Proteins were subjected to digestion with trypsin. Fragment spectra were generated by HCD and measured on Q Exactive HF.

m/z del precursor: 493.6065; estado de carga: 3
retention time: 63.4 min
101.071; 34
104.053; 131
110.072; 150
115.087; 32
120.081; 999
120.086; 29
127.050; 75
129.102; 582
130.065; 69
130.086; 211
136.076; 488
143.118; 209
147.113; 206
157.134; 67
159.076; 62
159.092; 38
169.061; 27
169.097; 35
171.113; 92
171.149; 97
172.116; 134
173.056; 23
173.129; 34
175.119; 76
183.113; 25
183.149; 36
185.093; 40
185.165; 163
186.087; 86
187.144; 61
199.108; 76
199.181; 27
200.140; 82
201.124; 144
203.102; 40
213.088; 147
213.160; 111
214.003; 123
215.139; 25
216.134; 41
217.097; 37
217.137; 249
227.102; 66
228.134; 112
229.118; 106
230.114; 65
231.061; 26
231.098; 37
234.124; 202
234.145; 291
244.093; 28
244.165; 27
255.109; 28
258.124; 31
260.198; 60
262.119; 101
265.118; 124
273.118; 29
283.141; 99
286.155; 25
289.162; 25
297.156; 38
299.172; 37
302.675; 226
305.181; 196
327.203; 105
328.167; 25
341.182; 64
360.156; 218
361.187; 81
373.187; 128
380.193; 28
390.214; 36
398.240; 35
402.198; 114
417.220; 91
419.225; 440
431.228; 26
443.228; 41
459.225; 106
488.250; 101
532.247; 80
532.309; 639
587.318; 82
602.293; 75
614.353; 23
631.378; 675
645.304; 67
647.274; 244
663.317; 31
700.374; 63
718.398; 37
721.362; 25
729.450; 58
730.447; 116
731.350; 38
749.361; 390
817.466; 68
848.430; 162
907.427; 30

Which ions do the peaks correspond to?
- y1 +K, 147.113
- y2 +S, 234.145
- y3 +A, 305.181
- y4 +N, 419.225
- y5 +L, 532.309
- y6 +V, 631.378
- y7 +V, 730.447
- b2 +NF, 262.119
- b3 +K, 390.214
- b5 +PD, 602.293
- b6 +F, 749.361
- b7 +V, 848.430
- y1-18, 129.102
- y1-17, 130.086
- y2-18, 216.134
- y4-17, 402.198
- y6-17, 614.353
- b3-17, 373.187
- b6-18, 731.350
- a2, 234.124
- a6, 721.362
- internal-AS, 159.076
- internal-PD-28, 185.093
- internal-VL-28, 185.165
- internal-NA, 186.087
- internal-LN-28, 200.140
- internal-PD, 213.088
- internal-VL, 213.160
- internal-LN, 228.134
- internal-NAS-18, 255.109
- internal-NAS, 273.118
- internal-LNA, 299.172
- internal-VLN, 327.203
- internal-KPD, 341.182
- internal-PDF, 360.156
- internal-VLNA, 398.240
- internal-PDFV, 459.225
- internal-FKPD, 488.250
- imm(F), 120.081

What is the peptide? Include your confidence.
NFKPDFVVLNASK (near certain)